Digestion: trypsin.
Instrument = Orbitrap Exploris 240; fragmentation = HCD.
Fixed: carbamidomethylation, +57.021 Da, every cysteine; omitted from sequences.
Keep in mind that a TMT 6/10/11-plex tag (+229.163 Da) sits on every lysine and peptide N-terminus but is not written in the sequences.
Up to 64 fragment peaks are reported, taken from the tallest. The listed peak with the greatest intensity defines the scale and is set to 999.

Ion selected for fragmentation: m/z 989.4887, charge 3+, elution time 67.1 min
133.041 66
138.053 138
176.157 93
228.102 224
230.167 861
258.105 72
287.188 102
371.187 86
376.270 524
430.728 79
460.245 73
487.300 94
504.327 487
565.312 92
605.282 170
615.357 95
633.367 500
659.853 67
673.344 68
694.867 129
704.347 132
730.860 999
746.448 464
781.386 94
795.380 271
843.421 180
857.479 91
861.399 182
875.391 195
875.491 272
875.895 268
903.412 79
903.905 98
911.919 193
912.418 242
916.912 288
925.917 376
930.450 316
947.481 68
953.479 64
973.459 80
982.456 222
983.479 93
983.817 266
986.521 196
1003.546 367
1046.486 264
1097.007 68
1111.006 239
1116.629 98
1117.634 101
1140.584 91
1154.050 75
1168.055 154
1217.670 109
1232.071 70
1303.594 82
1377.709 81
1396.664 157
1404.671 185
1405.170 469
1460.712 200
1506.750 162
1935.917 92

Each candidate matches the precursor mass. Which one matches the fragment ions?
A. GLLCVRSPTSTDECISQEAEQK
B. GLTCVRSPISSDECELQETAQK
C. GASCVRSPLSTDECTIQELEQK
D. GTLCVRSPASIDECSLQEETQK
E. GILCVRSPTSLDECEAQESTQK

Option C: GASCVRSPLSTDECTIQELEQK.

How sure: 99%
Peaks accounted for: y1 +K = 376.270 | y2 +Q = 504.327 | y3 +E = 633.367 | y4 +L = 746.448 | y5 +E = 875.491 | y6 +Q = 1003.546 | y7 +I = 1116.629 | y8 +T = 1217.670 | y9 +C = 1377.709 | y10 +E = 1506.750 | b1 +G = 287.188 | b4 +ASC = 605.282 | b5 +V = 704.347 | b6^2+ +R = 430.728 | b7 +S = 947.481 | b11^2+ = 673.344 | b12 +D = 1460.712 | b12^2+ = 730.860 | b13^2+ +E = 795.380 | b14^2+ +C = 875.391 | b15^2+ +T = 925.917 | b16^2+ +I = 982.456 | b17^2+ +Q = 1046.486 | b18^2+ +E = 1111.006 | b20^2+ +LE = 1232.071 | y2-NH3 = 487.300 | y3-H2O = 615.357 | y5-H2O = 857.479 | y6-NH3 = 986.521 | b6-NH3 = 843.421 | b7-NH3 = 930.450 | b9-NH3 = 1140.584 | b15-H2O^2+ = 916.912 | b16-H2O^2+ = 973.459 | prec-H2O^3+ = 983.479 | prec-NH3^3+ = 983.817 | int QE = 258.105 | int IQE = 371.187 | immonium C(cam) = 133.041 | intact tag = 230.167 | b14^2+ iso1 = 875.895 | y7 iso1 = 1117.634